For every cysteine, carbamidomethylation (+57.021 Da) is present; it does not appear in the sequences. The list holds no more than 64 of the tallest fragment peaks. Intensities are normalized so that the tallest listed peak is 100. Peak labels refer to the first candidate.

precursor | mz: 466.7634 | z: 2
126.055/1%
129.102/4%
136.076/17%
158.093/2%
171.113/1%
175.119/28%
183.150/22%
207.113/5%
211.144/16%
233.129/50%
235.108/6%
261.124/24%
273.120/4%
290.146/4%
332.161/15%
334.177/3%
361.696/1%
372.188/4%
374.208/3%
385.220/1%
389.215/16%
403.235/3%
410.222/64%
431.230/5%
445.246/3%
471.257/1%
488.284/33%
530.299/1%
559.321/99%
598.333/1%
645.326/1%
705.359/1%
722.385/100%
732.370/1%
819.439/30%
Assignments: {"175.119": "y1+ +R", "290.146": "y2+ +D", "389.215": "y3+ +V", "488.284": "y4+ +V", "559.321": "y5+ +A", "722.385": "y6+ +Y", "361.696": "y6++", "819.439": "y7+ +P", "410.222": "y7++", "211.144": "b2+ +LP", "374.208": "b3+ +Y", "445.246": "b4+ +A", "158.093": "y1-NH3+", "273.120": "y2-NH3+", "372.188": "y3-NH3+", "471.257": "y4-NH3+", "705.359": "y6-NH3+", "183.150": "a2+", "171.113": "internal AV", "207.113": "internal YA-CO", "233.129": "internal PY-CO", "235.108": "internal YA", "261.124": "internal PY", "332.161": "internal PYA", "334.177": "internal YAV", "431.230": "internal PYAV", "530.299": "internal PYAVV", "645.326": "internal PYAVVD", "136.076": "imm Y"}
Rank 1: LPYAVVDR (prob. 0.99)
Molecular formula: C43H69N11O12
Theoretical neutral mass: 931.5127 Da
Error: -0.5 ppm
Explained intensity: 98%
Bond coverage: 7 of 7
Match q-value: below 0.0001
Protein's organism: Sulfurospirillum multivorans
Observed mass: 931.512 Da
Order not shown by the fragments: none

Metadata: The study covers Sulfurospirillum multivorans and Sulfurospirillum cavolei NBRC 109482. Conditions of this sample: material: cells; extract: crude extract, short SDS gel cleanup. Protein digestion was performed with trypsin. Fragment spectra were generated by HCD and measured on Orbitrap Fusion.